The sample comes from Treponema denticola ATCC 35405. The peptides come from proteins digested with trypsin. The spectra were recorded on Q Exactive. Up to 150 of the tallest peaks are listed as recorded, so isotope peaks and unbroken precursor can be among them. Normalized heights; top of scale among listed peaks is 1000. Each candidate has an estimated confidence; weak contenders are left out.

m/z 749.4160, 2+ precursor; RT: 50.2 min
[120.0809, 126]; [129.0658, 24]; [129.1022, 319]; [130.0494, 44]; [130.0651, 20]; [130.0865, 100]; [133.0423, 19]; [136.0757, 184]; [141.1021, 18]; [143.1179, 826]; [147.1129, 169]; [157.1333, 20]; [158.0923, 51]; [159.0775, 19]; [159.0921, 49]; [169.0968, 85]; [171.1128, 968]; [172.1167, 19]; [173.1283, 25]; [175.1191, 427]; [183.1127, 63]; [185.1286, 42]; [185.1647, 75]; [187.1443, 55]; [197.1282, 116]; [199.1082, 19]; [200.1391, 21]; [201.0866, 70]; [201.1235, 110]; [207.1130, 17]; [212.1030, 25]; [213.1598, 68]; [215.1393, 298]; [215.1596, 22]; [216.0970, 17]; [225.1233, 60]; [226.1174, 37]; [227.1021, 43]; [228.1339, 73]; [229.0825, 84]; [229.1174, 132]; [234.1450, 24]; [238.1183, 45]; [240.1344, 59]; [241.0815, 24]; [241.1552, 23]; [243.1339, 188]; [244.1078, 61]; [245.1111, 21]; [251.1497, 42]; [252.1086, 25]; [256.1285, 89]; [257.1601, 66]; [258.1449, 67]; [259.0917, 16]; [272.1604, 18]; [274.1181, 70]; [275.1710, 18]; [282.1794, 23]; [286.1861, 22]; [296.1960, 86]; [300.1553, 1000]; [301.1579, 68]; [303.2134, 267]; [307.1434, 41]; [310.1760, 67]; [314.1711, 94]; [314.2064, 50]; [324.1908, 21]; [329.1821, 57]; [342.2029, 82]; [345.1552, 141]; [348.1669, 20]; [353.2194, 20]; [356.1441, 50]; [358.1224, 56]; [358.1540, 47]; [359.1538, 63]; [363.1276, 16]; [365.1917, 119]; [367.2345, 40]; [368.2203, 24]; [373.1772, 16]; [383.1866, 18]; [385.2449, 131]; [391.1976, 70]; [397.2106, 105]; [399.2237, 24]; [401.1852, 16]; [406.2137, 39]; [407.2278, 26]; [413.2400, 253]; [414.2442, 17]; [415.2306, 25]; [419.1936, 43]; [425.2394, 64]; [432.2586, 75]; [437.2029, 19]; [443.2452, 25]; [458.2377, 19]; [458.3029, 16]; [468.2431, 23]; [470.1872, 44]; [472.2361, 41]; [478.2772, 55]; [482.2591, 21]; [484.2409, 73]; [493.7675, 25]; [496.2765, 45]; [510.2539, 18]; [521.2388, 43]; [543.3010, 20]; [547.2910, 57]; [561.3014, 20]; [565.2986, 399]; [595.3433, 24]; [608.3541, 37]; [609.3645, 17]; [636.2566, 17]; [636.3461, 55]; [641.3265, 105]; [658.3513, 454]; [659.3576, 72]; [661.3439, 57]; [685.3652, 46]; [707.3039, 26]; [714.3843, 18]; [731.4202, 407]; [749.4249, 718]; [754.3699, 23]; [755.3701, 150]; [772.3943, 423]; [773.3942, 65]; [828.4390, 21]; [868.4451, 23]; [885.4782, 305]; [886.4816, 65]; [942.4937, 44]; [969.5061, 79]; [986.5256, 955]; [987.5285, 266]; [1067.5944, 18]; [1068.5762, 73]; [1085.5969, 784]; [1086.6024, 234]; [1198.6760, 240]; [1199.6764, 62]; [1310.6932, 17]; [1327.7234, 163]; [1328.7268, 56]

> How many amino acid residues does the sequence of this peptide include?
The peptide has 13 residues.

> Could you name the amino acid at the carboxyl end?
R, that is, arginine.

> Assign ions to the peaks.
175.1191 y1 +R; 303.2134 y2 +K; 432.2586 y3 +E; 561.3014 y4 +E; 658.3513 y5 +P; 772.3943 y6 +N; 885.4782 y7 +L; 443.2452 y7++; 986.5256 y8 +T; 493.7675 y8++; 1085.5969 y9 +V; 543.3010 y9++; 1198.6760 y10 +I; 1327.7234 y11 +E; 171.1128 b2 +AV; 300.1553 b3 +E; 413.2400 b4 +I; 158.0923 y1-NH3; 286.1861 y2-NH3; 414.2442 y3-H2O; 415.2306 y3-NH3; 641.3265 y5-NH3; 755.3701 y6-NH3; 868.4451 y7-NH3; 969.5061 y8-NH3; 1067.5944 y9-H2O; 1068.5762 y9-NH3; 1310.6932 y11-NH3; 595.3433 b6-H2O; 143.1179 a2; 272.1604 a3; 385.2449 a4; 173.1283 internal VT-CO; 183.1127 internal VT-H2O; 185.1647 internal IV-CO; 187.1443 internal TL-CO; 197.1282 internal TL-H2O; 199.1082 internal PE-CO; 200.1391 internal LN-CO; 201.1235 internal VT; 212.1030 internal NP; 213.1598 internal IV; 215.1393 internal TL; 225.1233 internal EI-H2O; 227.1021 internal PE; 228.1339 internal LN; 229.1174 internal VE; 240.1344 internal EK-H2O; 241.0815 internal EE-H2O; 243.1339 internal EI; 258.1449 internal EK; 259.0917 internal EE; 296.1960 internal IVT-H2O; 314.2064 internal IVT; 324.1908 internal VEI-H2O; 329.1821 internal TLN; 342.2029 internal VEI; 356.1441 internal PEE; 470.1872 internal NPEE; 484.2409 internal PEEK; 172.1167 b2 isotope; 301.1579 b3 isotope; 659.3576 y5 isotope; 773.3942 y6 isotope; 886.4816 y7 isotope; 987.5285 y8 isotope; 1086.6024 y9 isotope; 1199.6764 y10 isotope; 1328.7268 y11 isotope

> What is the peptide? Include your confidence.
#1 AVEIVTLNPEEKR | near certain, 99%

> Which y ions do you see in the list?
y1, y2, y3, y4, y5, y6, y7, y8, y9, y10 and y11.

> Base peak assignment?
m/z 300.1553 is assigned as b3, that is, the first 3 residues (AVE), charge 1+.

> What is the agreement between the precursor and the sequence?
The error is -1.6 ppm relative to the theoretical m/z of 749.4172.

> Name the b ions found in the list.
b2, b3 and b4.